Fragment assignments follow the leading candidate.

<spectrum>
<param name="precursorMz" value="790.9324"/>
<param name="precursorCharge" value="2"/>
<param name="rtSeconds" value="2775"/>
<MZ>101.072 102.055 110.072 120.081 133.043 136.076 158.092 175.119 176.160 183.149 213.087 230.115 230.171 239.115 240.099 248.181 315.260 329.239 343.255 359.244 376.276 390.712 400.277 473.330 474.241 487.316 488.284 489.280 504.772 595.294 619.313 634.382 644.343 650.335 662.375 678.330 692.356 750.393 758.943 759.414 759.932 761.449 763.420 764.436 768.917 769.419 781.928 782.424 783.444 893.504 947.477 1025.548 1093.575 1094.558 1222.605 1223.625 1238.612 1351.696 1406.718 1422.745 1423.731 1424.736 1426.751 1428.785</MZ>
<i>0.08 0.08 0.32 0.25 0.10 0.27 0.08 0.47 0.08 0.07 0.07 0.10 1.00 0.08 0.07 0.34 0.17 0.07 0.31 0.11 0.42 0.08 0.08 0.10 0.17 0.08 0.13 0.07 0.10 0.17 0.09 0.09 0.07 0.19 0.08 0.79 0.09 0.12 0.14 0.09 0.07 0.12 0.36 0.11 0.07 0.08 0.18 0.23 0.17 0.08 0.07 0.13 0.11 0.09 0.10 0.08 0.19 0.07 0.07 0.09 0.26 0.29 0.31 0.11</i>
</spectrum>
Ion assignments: 175.119 -> y_1; 359.244 -> y_3; 488.284 -> y_4; 759.414 -> y_7; 947.477 -> y_9; 474.241 -> y_9++; 1094.558 -> y_10; 1238.612 -> y_12; 343.255 -> b_1; 400.277 -> b_2; 487.316 -> b_3; 634.382 -> b_4; 893.504 -> b_7; 1093.575 -> b_9; 1222.605 -> b_10; 1406.718 -> b_12; 158.092 -> y_1-NH3; 315.260 -> a_1; 781.928 -> precursor-H2O++; 782.424 -> precursor-NH3++; 102.055 -> imm(E); 120.081 -> imm(F); 230.171 -> whole tag
Peptide: [+229.1629]-LGSFSTAAEELAR 0.99
Mods: a TMT 6/10/11-plex tag on the N-terminus; Chemical formula: C66[13C]4H114N17[15N]O23; Calculated mass: 1579.8409 Da; Mass error: +5.9 ppm; Matched intensity: 40%; Cleavages seen: 9 of 12; Protein: Disabled homolog 2-interacting protein (Dab2ip, Q6P730); Protein positions: 679-691; Species: Rattus norvegicus; Observed mass: 1579.850 Da; Stretches of unproven order: S5-T6, A8-E9, L11-A12

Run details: The sample analysed here came from Rattus norvegicus. Sample conditions: material: adenohypophysis; multiplexed conditions: negative control and GnRH (gonadorelin) treated. The sample was digested using trypsin. The instrument in this experiment was Q Exactive HF; ions were fragmented by HCD.